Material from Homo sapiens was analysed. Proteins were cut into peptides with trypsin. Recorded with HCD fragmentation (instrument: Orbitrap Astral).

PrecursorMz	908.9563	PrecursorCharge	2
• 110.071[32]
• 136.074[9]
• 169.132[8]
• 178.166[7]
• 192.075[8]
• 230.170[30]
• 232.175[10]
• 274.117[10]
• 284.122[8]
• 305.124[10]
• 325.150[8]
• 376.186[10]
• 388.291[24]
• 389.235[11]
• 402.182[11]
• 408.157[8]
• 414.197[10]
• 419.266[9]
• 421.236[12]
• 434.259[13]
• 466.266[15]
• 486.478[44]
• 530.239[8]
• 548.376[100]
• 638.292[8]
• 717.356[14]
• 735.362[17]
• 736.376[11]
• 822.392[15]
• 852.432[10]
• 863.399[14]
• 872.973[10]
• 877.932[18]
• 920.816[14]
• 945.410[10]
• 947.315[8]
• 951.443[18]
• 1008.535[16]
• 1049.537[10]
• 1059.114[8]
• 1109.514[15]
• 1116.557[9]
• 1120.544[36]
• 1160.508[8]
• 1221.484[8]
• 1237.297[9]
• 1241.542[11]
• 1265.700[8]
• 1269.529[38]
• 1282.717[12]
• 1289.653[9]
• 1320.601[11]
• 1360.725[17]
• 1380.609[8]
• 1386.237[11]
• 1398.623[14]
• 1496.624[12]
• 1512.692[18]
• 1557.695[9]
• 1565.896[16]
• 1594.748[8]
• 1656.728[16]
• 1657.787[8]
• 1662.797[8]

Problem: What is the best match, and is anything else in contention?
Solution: (tmtpro)-EWDSEASC(cam)PK(tmtpro)
Match probability: 99%

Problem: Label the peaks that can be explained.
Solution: 548.376 y2 | 951.443 b5 | 735.362 b3 | 822.392 b4 | 1109.514 b7 | 717.356 b3-18 | 434.259 b1

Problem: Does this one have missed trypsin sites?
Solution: None present.

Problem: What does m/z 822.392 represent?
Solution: The signal at m/z 822.392 corresponds to b4, namely the first 4 residues (EWDS), charge 1+.

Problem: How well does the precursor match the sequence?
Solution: The m/z calculates to 908.9552, so the error is +1.2 ppm.

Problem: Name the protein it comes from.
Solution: Cell death regulator Aven (AVEN, Q9NQS1), residues 162 to 171.